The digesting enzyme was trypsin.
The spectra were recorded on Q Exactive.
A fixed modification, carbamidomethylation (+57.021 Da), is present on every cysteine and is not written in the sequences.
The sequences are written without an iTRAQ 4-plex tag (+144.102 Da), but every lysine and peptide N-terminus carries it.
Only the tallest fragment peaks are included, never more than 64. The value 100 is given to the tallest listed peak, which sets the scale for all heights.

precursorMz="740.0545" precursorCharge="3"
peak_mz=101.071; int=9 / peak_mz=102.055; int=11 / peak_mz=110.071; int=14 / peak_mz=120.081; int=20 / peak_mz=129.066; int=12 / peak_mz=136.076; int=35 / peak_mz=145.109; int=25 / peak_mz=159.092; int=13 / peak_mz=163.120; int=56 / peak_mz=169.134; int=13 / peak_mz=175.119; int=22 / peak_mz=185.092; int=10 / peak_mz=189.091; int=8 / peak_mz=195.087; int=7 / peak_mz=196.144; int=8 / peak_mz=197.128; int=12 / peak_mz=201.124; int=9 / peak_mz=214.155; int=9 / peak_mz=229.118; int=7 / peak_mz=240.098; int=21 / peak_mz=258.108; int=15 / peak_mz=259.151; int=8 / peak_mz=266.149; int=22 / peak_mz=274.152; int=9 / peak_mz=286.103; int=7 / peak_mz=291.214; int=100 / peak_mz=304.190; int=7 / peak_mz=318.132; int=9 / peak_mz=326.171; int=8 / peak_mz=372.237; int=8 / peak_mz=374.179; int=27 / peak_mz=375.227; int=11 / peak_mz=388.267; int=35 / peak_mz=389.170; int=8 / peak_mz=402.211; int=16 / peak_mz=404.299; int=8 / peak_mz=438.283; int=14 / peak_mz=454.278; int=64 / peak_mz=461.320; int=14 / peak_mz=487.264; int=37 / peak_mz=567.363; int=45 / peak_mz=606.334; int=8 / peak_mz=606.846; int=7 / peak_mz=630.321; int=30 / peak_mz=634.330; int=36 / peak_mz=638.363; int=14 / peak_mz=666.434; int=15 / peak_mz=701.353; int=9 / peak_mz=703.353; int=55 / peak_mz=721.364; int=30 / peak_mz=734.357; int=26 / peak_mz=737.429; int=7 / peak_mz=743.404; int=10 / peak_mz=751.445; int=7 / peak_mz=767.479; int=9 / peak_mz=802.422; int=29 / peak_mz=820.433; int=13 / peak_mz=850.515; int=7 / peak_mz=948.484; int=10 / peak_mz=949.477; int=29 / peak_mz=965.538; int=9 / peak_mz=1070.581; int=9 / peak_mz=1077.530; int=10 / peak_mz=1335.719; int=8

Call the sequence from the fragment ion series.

From precursor m/z 740.0545 and charge 3+, the neutral mass comes to 2217.142 Da.

The y-ion series, read from the C-terminus, with a start of 19.018 (water plus a proton):
y1 291.214: +272.196 = K(+144.10)
y2 454.278: +163.064 = Y
y3 567.363: +113.085 = L/I
y4 666.434: +99.071 = V
y5 767.479: +101.045 = T
y? 1070.581: +303.102 = a gap of unknown composition
The gap from the last y ion to the whole peptide (MH+) is 1147.57, which corresponds to a gap of unknown composition

b fragments, read from the N-terminus, starting with one proton (1.007):
b1 259.151: +258.144 = N with the terminal +144.10
b2 374.179: +115.028 = D
b3 487.264: +113.085 = L/I
b4 634.330: +147.066 = F
b5 721.364: +87.034 = S
b6 820.433: +99.069 = V
b7 949.477: +129.044 = E
b8 1077.530: +128.053 = Q

The complement of y 1070.581 lies 71.05 from b 1077.530: A

So far the sequence reads NDLFSVEQA<303.102>TVLYK, with masses in place of the unread parts. I and L are not distinguished.

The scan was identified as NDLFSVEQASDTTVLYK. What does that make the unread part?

303.102 = SDT (calculated 303.107)
The peptide's calculated mass is 2217.141 Da.

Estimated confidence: 99%
Interpreted peaks: 101.07 immonium Q; 102.06 immonium E; 120.08 immonium F; 136.08 immonium Y; 145.11 intact tag; 201.12 int(TV); 229.12 int(DL); 240.10 int(EQ-H2O); 258.11 int(EQ); 259.15 b1; 291.21 y1; 318.13 int(DTT); 374.18 b2; 454.28 y2; 487.26 b3; 567.36 y3; 606.33 a4; 634.33 b4; 666.43 y4; 703.35 b5-H2O; 721.36 b5; 767.48 y5; 802.42 b6-H2O; 820.43 b6; 850.52 y6-H2O; 949.48 b7; 965.54 y7-H2O; 1070.58 y8; 1077.53 b8